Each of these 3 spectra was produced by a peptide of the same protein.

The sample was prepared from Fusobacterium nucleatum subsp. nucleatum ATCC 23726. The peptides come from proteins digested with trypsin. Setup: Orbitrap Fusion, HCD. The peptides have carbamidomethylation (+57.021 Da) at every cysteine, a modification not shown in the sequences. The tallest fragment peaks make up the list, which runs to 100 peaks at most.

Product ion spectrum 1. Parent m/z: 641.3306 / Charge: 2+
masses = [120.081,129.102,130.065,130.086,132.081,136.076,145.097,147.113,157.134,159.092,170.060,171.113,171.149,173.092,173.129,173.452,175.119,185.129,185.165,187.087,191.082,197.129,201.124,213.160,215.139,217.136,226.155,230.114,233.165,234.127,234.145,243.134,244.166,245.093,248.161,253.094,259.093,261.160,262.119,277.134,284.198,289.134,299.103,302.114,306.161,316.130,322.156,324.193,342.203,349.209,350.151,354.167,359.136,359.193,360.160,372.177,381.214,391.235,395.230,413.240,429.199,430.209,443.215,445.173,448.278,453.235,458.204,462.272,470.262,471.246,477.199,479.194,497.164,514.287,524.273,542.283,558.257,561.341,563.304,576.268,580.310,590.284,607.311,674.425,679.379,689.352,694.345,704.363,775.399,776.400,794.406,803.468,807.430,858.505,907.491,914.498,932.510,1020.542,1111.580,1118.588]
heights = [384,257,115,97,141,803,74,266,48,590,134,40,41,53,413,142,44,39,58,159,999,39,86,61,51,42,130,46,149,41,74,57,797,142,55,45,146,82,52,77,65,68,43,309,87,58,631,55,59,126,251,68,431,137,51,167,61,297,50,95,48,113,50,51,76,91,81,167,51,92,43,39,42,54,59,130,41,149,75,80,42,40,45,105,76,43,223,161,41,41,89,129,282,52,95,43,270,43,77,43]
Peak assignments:
y1 +K 147.113
y2 +P 244.166
y3 +F 391.235
y4 +A 462.272
y5 +V 561.341
y6 +I 674.425
y7 +E 803.468
y8 +E 932.510
y9 +W 1118.588
b2 +YW 350.151
b3 +E 479.194
y1-H2O 129.102
y1-NH3 130.086
y2-H2O 226.155
y8-H2O 914.498
a2 322.156
int(IVA) 284.198
int(EIV-H2O) 324.193
int(EIV) 342.203
int(EEI-H2O) 354.167
int(EEI) 372.177
int(EIVA) 413.240
int(WEE) 445.173
int(EEIV) 471.246
int(WEEI) 558.257
imm(F) 120.081
imm(Y) 136.076
imm(W) 159.092
ID: YWEEIVAFPK
Estimated confidence: 0.99

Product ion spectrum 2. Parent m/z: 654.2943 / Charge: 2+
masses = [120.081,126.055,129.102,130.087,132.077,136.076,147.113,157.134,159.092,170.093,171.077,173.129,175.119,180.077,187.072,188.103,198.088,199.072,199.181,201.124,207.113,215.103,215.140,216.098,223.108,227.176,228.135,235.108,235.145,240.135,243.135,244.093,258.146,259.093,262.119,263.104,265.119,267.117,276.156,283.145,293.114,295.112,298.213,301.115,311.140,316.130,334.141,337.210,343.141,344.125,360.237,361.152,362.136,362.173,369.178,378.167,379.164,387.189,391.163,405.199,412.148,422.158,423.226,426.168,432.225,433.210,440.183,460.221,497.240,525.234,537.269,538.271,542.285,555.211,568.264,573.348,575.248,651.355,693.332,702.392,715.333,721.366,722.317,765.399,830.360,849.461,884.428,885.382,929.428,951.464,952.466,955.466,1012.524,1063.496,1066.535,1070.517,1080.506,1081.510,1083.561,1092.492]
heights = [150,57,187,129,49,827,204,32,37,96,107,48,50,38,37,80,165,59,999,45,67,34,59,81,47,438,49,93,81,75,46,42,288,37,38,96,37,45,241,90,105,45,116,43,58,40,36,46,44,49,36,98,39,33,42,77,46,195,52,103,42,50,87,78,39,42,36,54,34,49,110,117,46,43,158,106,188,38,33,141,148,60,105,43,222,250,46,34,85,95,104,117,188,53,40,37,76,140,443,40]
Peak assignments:
y1 +K 147.113
y2 +E 276.156
y3 +E 405.199
y4 +Y 568.264
y5 +F 715.333
y6 +D 830.360
y7 +V 929.428
y8 +Y 1092.492
b2 +QS 216.098
b3 +Y 379.164
y1-H2O 129.102
y1-NH3 130.087
y2-H2O 258.146
y3-H2O 387.189
b2-H2O 198.088
b2-NH3 199.072
b3-H2O 361.152
b3-NH3 362.136
b4-H2O 460.221
b5-H2O 575.248
b6-H2O 722.317
b7-H2O 885.382
a2 188.103
int(VDF) 362.173
int(YVD) 378.167
int(YEE) 422.158
int(DFY) 426.168
int(FYE) 440.183
int(YVDF) 525.234
int(DFYE) 555.211
imm(F) 120.081
imm(Y) 136.076
ID: QSYVDFYEEK
Estimated confidence: 0.99

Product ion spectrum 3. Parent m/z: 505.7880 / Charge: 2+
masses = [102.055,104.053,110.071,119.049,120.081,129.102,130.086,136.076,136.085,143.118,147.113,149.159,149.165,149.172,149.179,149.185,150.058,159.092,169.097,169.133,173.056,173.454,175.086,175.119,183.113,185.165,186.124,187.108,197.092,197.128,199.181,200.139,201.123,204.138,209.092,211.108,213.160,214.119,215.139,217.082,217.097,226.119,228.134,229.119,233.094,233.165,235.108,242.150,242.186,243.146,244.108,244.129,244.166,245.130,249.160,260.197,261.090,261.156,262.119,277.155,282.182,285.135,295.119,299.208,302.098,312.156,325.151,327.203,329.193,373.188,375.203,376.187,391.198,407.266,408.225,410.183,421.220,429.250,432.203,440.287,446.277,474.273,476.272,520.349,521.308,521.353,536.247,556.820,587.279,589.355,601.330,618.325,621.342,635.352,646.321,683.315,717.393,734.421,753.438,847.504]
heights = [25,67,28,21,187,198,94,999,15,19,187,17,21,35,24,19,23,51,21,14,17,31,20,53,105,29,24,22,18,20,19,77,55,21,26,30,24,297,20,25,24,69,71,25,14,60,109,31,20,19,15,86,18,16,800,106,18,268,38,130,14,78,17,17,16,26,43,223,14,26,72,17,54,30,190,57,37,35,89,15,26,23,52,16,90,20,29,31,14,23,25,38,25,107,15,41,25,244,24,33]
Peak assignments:
y1 +K 147.113
y2 +N 261.156
y3 +F 408.225
y4 +L 521.308
y5 +N 635.352
y6 +V 734.421
y7 +I 847.504
b2 +YI 277.155
y1-H2O 129.102
y1-NH3 130.086
y2-H2O 243.146
y2-NH3 244.129
y3-NH3 391.198
y5-NH3 618.325
y6-NH3 717.393
a2 249.160
int(IV-CO) 185.165
int(VN-CO) 186.124
int(NL-CO) 200.139
int(IV) 213.160
int(VN) 214.119
int(NL) 228.134
int(FN) 262.119
int(IVN) 327.203
int(NLF) 375.203
int(IVNL) 440.287
int(VNLF) 474.273
imm(F) 120.081
imm(Y) 136.076
ID: YIVNLFNK
Estimated confidence: 0.99

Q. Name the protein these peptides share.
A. Capsule polysaccharide biosynthesis protein (HMPREF0397_1949, D5RFG4).

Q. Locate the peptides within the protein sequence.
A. YIVNLFNK (75-82), YWEEIVAFPK (285-294), QSYVDFYEEK (433-442).

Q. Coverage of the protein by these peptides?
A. That is 28 of 470 residues, so 6%.